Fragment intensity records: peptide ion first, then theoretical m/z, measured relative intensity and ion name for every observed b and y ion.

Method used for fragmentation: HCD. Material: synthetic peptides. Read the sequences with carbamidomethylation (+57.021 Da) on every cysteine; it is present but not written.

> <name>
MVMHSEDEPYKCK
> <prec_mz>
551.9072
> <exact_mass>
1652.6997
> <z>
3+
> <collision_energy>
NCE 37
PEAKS
147.113 : 0.330 (y1), 231.116 : 0.390 (b2), 307.143 : 1.000 (y2), 348.181 : 0.490 (y5++), 435.238 : 0.410 (y3), 499.216 : 0.130 (b4), 586.248 : 0.100 (b5), 598.302 : 0.300 (y4), 646.782 : 0.340 (y10++), 695.354 : 0.740 (y5),
712.303 : 0.060 (y11++), 761.837 : 0.080 (y12++), 824.397 : 0.120 (y6), 830.317 : 0.220 (b7), 939.424 : 0.130 (y7), 959.360 : 0.130 (b8), 1068.467 : 0.100 (y8), 1155.499 : 0.340 (y9)

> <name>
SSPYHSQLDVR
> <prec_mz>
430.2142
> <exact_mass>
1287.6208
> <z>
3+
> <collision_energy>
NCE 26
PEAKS
175.071 : 0.340 (b2), 175.119 : 0.040 (y1), 274.187 : 0.640 (y2), 389.214 : 0.100 (y3), 427.728 : 0.320 (y7++), 502.298 : 0.080 (y4), 509.259 : 0.180 (y8++), 557.786 : 1.000 (y9++), 601.302 : 0.070 (y10++), 630.357 : 0.050 (y5),
717.389 : 0.190 (y6), 854.448 : 0.140 (y7), 1017.511 : 0.020 (y8)

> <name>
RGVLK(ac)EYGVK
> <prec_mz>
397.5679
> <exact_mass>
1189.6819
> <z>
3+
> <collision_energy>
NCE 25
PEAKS
147.113 : 0.310 (y1), 233.637 : 0.060 (y4++), 246.181 : 0.080 (y2), 298.698 : 0.210 (b5++), 303.203 : 0.290 (y3), 313.198 : 0.660 (b3), 383.211 : 0.180 (y6++), 426.282 : 0.520 (b4), 439.753 : 0.140 (y7++), 466.266 : 0.610 (y4),
595.309 : 1.000 (y5), 725.430 : 0.240 (b6), 765.414 : 0.400 (y6), 945.515 : 0.060 (b8)

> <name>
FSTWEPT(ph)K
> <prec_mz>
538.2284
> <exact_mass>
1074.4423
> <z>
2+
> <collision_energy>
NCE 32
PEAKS
147.113 : 0.440 (y1), 235.108 : 1.000 (b2), 425.180 : 0.900 (y3), 554.222 : 0.120 (y4), 740.302 : 0.590 (y5), 841.349 : 0.870 (y6), 928.381 : 0.830 (y7)

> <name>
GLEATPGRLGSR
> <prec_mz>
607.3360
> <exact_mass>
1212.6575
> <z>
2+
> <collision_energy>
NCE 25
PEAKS
171.113 : 0.130 (b2), 175.119 : 0.200 (y1), 300.155 : 0.150 (b3), 319.172 : 0.040 (y3), 371.193 : 0.110 (b4), 371.720 : 0.200 (y7++), 422.243 : 0.050 (y8++), 432.257 : 0.050 (y4), 457.762 : 1.000 (y9++), 472.240 : 0.180 (b5),
522.283 : 0.180 (y10++), 742.432 : 0.200 (y7), 782.416 : 0.090 (b8), 1039.553 : 0.110 (b11)

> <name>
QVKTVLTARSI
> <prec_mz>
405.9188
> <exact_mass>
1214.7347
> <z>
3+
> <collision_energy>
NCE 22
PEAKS
132.102 : 0.010 (y1), 228.134 : 0.020 (b2), 274.164 : 0.170 (y5++), 278.676 : 0.020 (b5++), 330.706 : 0.080 (y6++), 335.218 : 0.050 (b6++), 375.235 : 0.060 (y3), 385.742 : 0.010 (b7++), 446.272 : 0.350 (y4), 457.277 : 0.020 (b4),
494.811 : 0.050 (y9++), 544.345 : 0.030 (y10++), 547.320 : 1.000 (y5), 556.345 : 0.170 (b5), 660.404 : 0.120 (y6), 669.429 : 0.030 (b6)

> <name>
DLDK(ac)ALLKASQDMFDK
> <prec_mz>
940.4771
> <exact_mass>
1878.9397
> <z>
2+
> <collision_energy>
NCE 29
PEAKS
147.113 : 0.380 (y1), 229.118 : 0.130 (b2), 262.140 : 0.580 (y2), 344.145 : 0.070 (b3), 409.208 : 0.410 (y3), 514.251 : 0.420 (b4), 540.249 : 0.540 (y4), 585.288 : 0.860 (b5), 648.337 : 0.040 (y11++), 655.276 : 0.240 (y5),
670.856 : 0.270 (b12++), 683.855 : 0.150 (y12++), 698.372 : 0.700 (b6), 768.908 : 0.940 (y13++), 783.334 : 0.070 (y6), 811.456 : 0.330 (b7), 826.422 : 0.480 (y14++), 870.366 : 0.440 (y7), 882.964 : 0.340 (y15++), 941.403 : 0.990 (y8),
1010.588 : 0.310 (b9), 1069.498 : 1.000 (y9), 1097.620 : 0.130 (b10), 1182.582 : 0.810 (y10), 1295.666 : 0.570 (y11), 1340.706 : 0.290 (b12), 1366.703 : 0.370 (y12), 1733.841 : 0.150 (b15)

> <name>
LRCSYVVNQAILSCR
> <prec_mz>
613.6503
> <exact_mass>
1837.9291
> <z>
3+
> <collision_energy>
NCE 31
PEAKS
175.119 : 0.080 (y1), 268.136 : 0.020 (y4++), 270.192 : 0.020 (b2), 324.679 : 0.020 (y5++), 335.150 : 0.070 (y2), 340.663 : 0.040 (b5++), 390.197 : 0.100 (b6++), 422.182 : 0.440 (y3), 430.223 : 0.010 (b3), 439.731 : 0.060 (b7++),
496.753 : 0.090 (b8++), 517.255 : 0.060 (b4), 535.266 : 1.000 (y4), 560.782 : 0.240 (b9++), 596.301 : 0.160 (b10++), 648.350 : 0.980 (y5), 680.318 : 0.270 (b5), 719.387 : 0.640 (y6), 779.387 : 0.730 (b6), 847.445 : 0.190 (y7),
878.455 : 0.430 (b7), 961.488 : 0.190 (y8), 992.498 : 0.160 (b8), 1060.557 : 0.040 (y9), 1120.557 : 0.030 (b9), 1191.594 : 0.070 (b10)

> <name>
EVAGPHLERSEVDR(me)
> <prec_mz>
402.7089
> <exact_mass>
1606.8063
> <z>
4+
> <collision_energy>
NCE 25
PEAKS
189.135 : 0.020 (y1), 385.535 : 0.200 (y9+++), 388.206 : 0.020 (y6++), 403.230 : 0.030 (y3), 417.886 : 0.280 (y10+++), 436.893 : 0.640 (y11+++), 452.728 : 0.060 (y7++), 460.572 : 1.000 (y12+++), 493.595 : 0.020 (y13+++), 509.270 : 0.190 (y8++),
577.799 : 0.180 (y9++), 626.326 : 0.050 (y10++), 654.836 : 0.030 (y11++), 690.355 : 0.010 (y12++)

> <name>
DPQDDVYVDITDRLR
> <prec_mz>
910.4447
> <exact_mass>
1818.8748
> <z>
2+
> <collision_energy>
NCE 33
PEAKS
175.119 : 0.050 (y1), 213.087 : 0.010 (b2), 288.203 : 0.020 (y2), 341.146 : 0.030 (b3), 444.304 : 0.120 (y3), 456.173 : 0.070 (b4), 494.283 : 0.020 (y8++), 571.199 : 0.050 (b5), 575.814 : 0.020 (y9++), 625.349 : 0.220 (y10++),
660.379 : 0.010 (y5), 670.268 : 0.060 (b6), 682.862 : 0.170 (y11++), 740.376 : 0.020 (y12++), 773.463 : 0.080 (y6), 804.405 : 0.030 (y13++), 833.331 : 0.030 (b7), 852.931 : 1.000 (y14++), 888.490 : 0.030 (y7), 932.400 : 0.030 (b8),
987.558 : 0.010 (y8), 1150.621 : 0.020 (y9), 1249.690 : 0.020 (y10), 1261.558 : 0.010 (b11)